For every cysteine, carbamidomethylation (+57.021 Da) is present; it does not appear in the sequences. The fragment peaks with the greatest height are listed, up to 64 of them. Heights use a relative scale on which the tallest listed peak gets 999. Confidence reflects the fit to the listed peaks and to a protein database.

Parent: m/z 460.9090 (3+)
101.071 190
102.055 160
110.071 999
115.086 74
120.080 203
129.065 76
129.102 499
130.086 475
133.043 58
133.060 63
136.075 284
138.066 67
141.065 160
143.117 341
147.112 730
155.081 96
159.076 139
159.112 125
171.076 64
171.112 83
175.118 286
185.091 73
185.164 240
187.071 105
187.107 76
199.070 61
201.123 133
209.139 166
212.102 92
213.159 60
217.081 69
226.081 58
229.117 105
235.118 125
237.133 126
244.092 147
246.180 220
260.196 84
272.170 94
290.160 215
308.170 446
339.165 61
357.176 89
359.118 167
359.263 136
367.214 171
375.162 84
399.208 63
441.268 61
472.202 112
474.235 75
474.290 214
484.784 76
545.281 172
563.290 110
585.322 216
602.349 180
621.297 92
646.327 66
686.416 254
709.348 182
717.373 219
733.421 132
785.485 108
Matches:
#1 GLHPGTTDQDLVK, near certain
Mods: none | Molecular formula: C59H97N17O21 | Theoretical neutral mass: 1379.7045 Da | Precursor error: +0.5 ppm | Intensity explained: 66% | Bonds covered: 9 of 12 | Order not shown by the fragments: G1-L2, P4-T6
Explained peaks: y(1) 147.112, y(2) 246.180, y(3) 359.263, y(4) 474.290, y(5) 602.349, y(6) 717.373, b(2) 171.112, b(3) 308.170, b(6) 563.290, y(1)-H2O 129.102, y(1)-NH3 130.086, y(5)-NH3 585.322, b(3)-H2O 290.160, b(6)-H2O 545.281, b(7)-H2O 646.327, a(2) 143.117, int GT-H2O 141.065, int PG 155.081, int GT 159.076, int LV-CO 185.164, int TD-H2O 199.070, int DL-CO 201.123, int LV 213.159, int TD 217.081, int DL 229.117, int HP 235.118, int DQ 244.092, int QDL 357.176, int DQD 359.118, int DQDL 472.202, immonium Q 101.071, immonium H 110.071

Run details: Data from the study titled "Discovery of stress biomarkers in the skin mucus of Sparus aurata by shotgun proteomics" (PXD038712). This one is from Sparus aurata. Conditions of this sample: material: skin mucus; treatment: hypoxia. Digestion: trypsin. Instrument | Q Exactive.